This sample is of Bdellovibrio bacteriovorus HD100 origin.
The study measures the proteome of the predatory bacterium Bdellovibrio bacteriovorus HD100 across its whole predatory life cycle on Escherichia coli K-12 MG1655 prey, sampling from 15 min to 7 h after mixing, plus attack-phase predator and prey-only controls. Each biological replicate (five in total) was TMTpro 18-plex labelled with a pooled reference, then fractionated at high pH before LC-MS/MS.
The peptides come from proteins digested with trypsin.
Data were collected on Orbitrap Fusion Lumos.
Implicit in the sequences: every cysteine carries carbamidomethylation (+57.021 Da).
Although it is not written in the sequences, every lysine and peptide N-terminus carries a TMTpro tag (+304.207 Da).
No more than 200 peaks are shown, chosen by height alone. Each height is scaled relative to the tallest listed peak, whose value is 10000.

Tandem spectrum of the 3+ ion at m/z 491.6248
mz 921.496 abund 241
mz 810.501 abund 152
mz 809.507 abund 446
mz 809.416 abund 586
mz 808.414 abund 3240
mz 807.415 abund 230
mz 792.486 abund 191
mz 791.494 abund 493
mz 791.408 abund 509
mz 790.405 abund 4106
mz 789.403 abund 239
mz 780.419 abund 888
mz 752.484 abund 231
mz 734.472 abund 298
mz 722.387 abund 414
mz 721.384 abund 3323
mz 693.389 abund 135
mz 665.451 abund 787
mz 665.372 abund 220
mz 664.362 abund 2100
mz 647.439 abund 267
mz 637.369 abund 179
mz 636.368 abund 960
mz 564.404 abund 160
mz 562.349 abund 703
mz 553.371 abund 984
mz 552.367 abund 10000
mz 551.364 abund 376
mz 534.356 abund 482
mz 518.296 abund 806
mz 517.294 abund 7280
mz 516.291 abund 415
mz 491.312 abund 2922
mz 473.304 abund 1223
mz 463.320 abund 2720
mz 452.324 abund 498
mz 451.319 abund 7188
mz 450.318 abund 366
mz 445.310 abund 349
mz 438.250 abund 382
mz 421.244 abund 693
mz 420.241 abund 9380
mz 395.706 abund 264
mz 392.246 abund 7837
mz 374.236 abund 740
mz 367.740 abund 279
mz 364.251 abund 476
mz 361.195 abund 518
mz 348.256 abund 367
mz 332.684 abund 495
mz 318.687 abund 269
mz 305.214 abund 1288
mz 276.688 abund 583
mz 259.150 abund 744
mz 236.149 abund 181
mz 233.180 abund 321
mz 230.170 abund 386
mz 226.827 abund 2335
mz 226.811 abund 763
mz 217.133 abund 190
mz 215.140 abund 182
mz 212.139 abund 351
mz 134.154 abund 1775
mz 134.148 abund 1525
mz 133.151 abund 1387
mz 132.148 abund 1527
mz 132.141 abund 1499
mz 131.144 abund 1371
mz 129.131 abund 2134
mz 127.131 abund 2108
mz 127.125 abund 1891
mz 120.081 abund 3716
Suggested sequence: DPFGSLTK - 0.99
Chemical formula: C55[13C]14H111N11[15N]4O19; Calculated mass: 1471.8532 Da; Precursor mass error: -0.4 ppm; Backbone bonds with an ion: 7 of 7; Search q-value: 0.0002; Protein: Cyclic nucleotide-binding domain-containing protein (Bd3374, Q6MI06); Residues: 395-402; Measured neutral mass: 1471.853 Da
Assigned peaks: 120.081 [F immonium]; 127.125 [reporter]; 127.131 [reporter]; 129.131 [reporter]; 131.144 [reporter]; 132.141 [reporter]; 132.148 [reporter]; 133.151 [reporter]; 134.148 [reporter]; 134.154 [reporter]; 215.140 [int LT]; 276.688 [y2^2+]; 305.214 [tag ion]; 367.740 [y4-H2O^2+]; 392.246 [a1]; 420.241 [b1]; 421.244 [b1 13C]; 451.319 [y1]; 452.324 [y1 13C]; 517.294 [b2]; 518.296 [b2 13C]; 534.356 [y2-H2O]; 552.367 [y2]; 553.371 [y2 13C]; 636.368 [a3]; 637.369 [a3 13C]; 647.439 [y3-H2O]; 664.362 [b3]; 665.451 [y3]; 693.389 [a4]; 721.384 [b4]; 722.387 [b4 13C]; 734.472 [y4-H2O]; 752.484 [y4]; 780.419 [a5]; 790.405 [b5-H2O]; 791.408 [b5-H2O 13C]; 791.494 [y5-H2O]; 808.414 [b5]; 809.416 [b5 13C]; 809.507 [y5]; 921.496 [b6]